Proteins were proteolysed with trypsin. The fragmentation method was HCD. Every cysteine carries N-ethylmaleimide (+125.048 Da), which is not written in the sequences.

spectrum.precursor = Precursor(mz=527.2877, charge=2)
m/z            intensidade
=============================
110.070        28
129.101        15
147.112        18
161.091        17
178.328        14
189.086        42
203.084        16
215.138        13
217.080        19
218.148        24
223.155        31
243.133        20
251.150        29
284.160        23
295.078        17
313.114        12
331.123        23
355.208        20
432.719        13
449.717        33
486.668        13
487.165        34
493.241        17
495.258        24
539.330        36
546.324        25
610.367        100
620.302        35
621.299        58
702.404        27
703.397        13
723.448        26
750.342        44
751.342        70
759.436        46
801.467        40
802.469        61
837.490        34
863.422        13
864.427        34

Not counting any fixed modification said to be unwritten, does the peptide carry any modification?
No.

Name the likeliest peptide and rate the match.
DTNLAAIHAK, firm, 99%

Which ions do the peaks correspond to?
147.112 -> y1; 218.148 -> y2; 355.208 -> y3; 539.330 -> y5; 610.367 -> y6; 723.448 -> y7; 837.490 -> y8; 217.080 -> b2; 331.123 -> b3; 129.101 -> y1-18; 313.114 -> b3-18; 189.086 -> a2; 110.070 -> imm(H)

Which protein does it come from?
Histone-fold-containing protein (AAT19DRAFT_8629, A0A2T0AHS0, Rhodotorula toruloides), residues 131 to 140 (not unique: other genes encoding it, 6).

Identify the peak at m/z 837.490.
The signal at m/z 837.490 is annotated y8: the last 8 residues (NLAAIHAK), charge 1+.

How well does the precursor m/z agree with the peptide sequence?
A theoretical m/z of 527.2880 puts the error at -0.6 ppm.

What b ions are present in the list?
b2 and b3.